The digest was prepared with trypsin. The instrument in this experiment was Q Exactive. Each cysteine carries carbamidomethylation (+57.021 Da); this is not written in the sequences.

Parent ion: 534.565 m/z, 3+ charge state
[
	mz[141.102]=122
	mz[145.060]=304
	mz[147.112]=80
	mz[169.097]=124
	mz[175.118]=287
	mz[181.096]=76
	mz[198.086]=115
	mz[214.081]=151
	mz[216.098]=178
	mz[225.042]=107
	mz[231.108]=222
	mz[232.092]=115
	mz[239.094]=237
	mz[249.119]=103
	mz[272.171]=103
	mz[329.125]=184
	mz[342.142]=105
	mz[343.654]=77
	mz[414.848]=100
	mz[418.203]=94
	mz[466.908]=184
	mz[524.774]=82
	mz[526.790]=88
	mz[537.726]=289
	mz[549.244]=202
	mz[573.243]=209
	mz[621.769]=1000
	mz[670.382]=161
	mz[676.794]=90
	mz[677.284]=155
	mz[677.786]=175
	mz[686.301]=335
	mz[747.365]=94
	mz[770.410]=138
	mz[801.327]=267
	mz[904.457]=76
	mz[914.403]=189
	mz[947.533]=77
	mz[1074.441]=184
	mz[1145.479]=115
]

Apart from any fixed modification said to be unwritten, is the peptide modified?
No, there is none to report.

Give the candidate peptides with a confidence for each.
SGSQPACLDHMQDR
Match probability: 99%
Lower-ranked matches: n/a

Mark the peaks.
{"141.102": "internal PA-28", "145.060": "b2", "169.097": "internal PA", "175.118": "y1", "198.086": "internal SQ-18", "214.081": "b3-18", "216.098": "internal SQ", "232.092": "b3", "329.125": "internal PAC", "342.142": "b4-18", "343.654": "y5^2", "418.203": "y3", "537.726": "y8^2", "549.244": "y4", "573.243": "y9^2", "621.769": "y10^2", "676.794": "y11-18^2", "677.284": "y11-17^2", "677.786": "y11-17^2 isotope", "686.301": "y5", "801.327": "y6", "1074.441": "y8", "1145.479": "y9"}

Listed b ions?
b2 and b3.